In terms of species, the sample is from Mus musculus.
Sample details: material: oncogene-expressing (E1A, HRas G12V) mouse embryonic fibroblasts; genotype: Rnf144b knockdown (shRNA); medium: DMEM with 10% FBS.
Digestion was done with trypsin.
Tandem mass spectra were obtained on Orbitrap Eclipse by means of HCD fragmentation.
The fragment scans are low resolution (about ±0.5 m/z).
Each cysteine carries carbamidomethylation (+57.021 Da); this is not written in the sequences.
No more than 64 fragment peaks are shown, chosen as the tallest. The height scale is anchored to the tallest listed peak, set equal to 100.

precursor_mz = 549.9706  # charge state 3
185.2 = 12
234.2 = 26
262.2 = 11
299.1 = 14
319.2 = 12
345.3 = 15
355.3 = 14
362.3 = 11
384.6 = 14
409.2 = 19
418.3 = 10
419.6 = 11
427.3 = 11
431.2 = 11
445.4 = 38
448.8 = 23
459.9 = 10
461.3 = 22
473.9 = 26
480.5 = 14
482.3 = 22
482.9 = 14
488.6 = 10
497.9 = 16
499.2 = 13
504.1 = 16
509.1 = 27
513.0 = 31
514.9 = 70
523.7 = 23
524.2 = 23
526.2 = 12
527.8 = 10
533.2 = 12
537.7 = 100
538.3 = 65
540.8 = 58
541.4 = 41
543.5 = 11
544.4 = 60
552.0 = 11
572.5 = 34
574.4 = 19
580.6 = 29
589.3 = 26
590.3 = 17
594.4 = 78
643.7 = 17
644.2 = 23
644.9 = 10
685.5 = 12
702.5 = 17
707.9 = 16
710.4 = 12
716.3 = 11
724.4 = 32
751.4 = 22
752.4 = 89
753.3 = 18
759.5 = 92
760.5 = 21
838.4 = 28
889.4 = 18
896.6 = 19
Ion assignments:
y2 +SK: 234.2
y3 +Q: 362.3
y4 +V: 461.3
y5 +I: 574.4
y6 +Q: 702.5
y7 +G: 759.5
y8 +H: 896.6
y8^2: 448.8
b3^2 +RVL: 185.2
b6 +GYY: 752.4
b7 +H: 889.4
b7^2: 445.4
b8^2 +G: 473.9
b9^2 +Q: 537.7
b10^2 +I: 594.4
b12^2 +VQ: 707.9
b13^2 +S: 751.4
precursor-H2O^3: 544.4
b6 M+1: 753.3
y7 M+1: 760.5
Top candidate: RVLGYYHGQIVQSK
Confidence in the match: 99%
Mods: none
Matched intensity: 45%
Bonds covered: 9 of 13
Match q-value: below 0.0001
Protein match: Cytoskeleton-associated protein 2 (Ckap2, Q3V1H1)
Protein positions: 170-183
Organism: Mus musculus
Neutral mass: 1646.890 Da
Residues the ladder does not order: R1-L3, G4-Y6